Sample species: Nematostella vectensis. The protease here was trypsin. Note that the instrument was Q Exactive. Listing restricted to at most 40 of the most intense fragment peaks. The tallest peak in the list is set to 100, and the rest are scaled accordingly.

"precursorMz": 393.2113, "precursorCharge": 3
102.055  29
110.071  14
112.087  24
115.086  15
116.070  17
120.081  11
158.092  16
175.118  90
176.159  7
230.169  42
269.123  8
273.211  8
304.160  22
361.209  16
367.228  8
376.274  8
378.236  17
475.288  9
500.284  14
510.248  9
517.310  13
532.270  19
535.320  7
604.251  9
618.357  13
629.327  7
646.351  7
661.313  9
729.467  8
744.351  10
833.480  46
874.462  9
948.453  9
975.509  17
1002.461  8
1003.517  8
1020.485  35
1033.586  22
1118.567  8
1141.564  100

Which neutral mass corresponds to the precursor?
The neutral mass is 1176.612 Da, from (m/z − 1.00728) × 3.

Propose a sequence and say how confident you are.
[+229.1629]-MREDLER, high / [+229.1629]-MREVEER, very low

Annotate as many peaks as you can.
102.055 -> immonium E; 112.087 -> immonium R-NH3; 158.092 -> y1-NH3; 175.118 -> y1; 230.169 -> whole tag; 304.160 -> y2; 361.209 -> b1; 500.284 -> b2-NH3; 517.310 -> b2; 532.270 -> y4; 618.357 -> a3; 629.327 -> b3-NH3; 646.351 -> b3; 661.313 -> y5; 744.351 -> b4-NH3; 874.462 -> b5

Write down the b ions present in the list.
b1, b2, b3 and b5.

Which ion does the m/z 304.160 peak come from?
m/z 304.160 is y2: the last 2 residues (ER), charge 1+.

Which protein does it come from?
Small ribosomal subunit protein uS13 (NEMVEDRAFT_v1g245261, A7SH82), residues 107 to 113.

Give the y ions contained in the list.
y1, y2, y4 and y5.